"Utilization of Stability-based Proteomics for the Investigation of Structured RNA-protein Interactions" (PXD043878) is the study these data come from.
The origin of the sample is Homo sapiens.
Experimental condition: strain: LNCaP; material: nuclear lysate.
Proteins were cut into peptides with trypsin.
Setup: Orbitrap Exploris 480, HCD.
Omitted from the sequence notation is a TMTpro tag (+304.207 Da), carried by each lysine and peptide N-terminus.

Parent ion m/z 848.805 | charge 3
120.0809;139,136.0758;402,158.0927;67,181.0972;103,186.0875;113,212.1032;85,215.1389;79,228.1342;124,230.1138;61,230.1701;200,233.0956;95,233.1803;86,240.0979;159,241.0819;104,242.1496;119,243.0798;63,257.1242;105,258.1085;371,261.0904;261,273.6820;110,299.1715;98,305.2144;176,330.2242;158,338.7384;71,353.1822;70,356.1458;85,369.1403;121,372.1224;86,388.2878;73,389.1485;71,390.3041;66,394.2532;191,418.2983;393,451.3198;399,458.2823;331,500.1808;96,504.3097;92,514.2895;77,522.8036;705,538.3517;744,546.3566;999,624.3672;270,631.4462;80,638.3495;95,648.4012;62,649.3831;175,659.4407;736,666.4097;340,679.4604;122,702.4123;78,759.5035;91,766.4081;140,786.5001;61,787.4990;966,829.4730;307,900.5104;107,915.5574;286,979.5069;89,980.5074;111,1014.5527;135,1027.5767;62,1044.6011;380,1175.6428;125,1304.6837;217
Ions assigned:
mz,ion
451.32,y1
538.35,y2
666.41,y3
829.47,y4
900.51,y5
1014.55,y6
418.30,b1
546.36,b2
659.44,b3
787.50,b4
915.56,b5
1044.60,b6
1175.64,b7
1304.68,b8
648.40,y3-18
649.38,y3-17
1027.58,b6-17
390.30,a1
631.45,a3
759.50,a4
158.09,NA-28 internal
186.09,NA internal
228.13,LN internal
230.11,QE-28 internal
233.10,EM-28 internal
240.10,QE-18 internal
242.15,QL internal
243.08,EM-18 internal
257.12,QQ internal
258.11,QE internal
261.09,EM internal
299.17,LNA internal
389.15,QEM internal
136.08,imm(Y)
305.21,cleaved tag
Proposed sequence: LQLQQEMELLNAYQSK - near certain, 99%
Modifications: only the fixed ones
Chemical formula: C100[13C]14H188N24[15N]4O34S
Calculated monoisotopic mass: 2543.3915 Da
Explained intensity: 69%
Bonds covered: 14 of 15
Species: Homo sapiens
Stretches of unproven order: none